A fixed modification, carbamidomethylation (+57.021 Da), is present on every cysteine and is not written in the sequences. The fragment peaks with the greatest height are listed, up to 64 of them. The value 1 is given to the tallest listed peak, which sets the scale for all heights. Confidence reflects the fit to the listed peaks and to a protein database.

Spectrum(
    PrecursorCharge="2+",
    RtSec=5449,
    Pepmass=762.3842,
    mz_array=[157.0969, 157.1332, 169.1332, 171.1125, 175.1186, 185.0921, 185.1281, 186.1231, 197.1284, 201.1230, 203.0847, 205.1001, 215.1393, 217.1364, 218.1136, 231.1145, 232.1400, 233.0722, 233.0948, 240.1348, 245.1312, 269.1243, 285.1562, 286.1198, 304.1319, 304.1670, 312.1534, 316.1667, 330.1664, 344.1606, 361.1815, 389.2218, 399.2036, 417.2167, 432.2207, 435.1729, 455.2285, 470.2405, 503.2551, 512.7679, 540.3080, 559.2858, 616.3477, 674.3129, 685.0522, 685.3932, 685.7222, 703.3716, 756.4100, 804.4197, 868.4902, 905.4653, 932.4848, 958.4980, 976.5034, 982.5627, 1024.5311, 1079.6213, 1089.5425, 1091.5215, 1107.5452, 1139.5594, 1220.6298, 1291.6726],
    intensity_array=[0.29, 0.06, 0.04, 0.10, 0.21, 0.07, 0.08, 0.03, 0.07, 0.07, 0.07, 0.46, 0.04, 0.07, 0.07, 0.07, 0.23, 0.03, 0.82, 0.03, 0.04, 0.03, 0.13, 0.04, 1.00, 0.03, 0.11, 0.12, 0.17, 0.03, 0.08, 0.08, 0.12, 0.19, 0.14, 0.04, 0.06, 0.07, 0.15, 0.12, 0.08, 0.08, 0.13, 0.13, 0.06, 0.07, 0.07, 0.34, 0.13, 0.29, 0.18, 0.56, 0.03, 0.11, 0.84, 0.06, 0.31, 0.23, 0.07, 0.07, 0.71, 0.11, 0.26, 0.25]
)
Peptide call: TMALMATTSLAAEGR
Certainty: 99%
Chemical formula: C62H110N18O22S2
Error: +3.6 ppm
Share of listed intensity explained: 69%
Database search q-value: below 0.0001
Measured neutral mass: 1522.754 Da
Fragment assignments: 304.1319: b3; 976.5034: y10; 233.0948: b2; 1107.5452: y11; 905.4653: y9; 205.1001: a2; 703.3716: y7; 804.4197: y8; 1220.6298: y12; 1291.6726: y13; 232.1400: y2; 175.1186: y1; 417.2167: b4; 503.2551: y5; 432.2207: y4; 399.2036: b4-H2O; 316.1667: internal MAL; 958.4980: y10-H2O; 389.2218: a4; 185.1281: internal AL; 361.1815: y3; 1089.5425: y11-H2O; 203.0847: internal MA; 201.1230: internal SL; 217.1364: internal LM-CO; 157.1332: internal AL-CO; 286.1198: b3-H2O; 245.1312: internal LM

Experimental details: The study's record names Alteromonas macleodii and Ruegeria pomeroyi DSS-3. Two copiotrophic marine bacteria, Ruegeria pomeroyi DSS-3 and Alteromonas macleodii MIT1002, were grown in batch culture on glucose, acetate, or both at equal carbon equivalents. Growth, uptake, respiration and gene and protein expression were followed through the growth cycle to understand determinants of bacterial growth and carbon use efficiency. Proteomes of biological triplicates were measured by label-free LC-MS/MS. Conditions of this sample: strain: DSS-3; material: cells; medium: acetate. The proteins were cleaved with trypsin. Mass spectrometer: Orbitrap Fusion.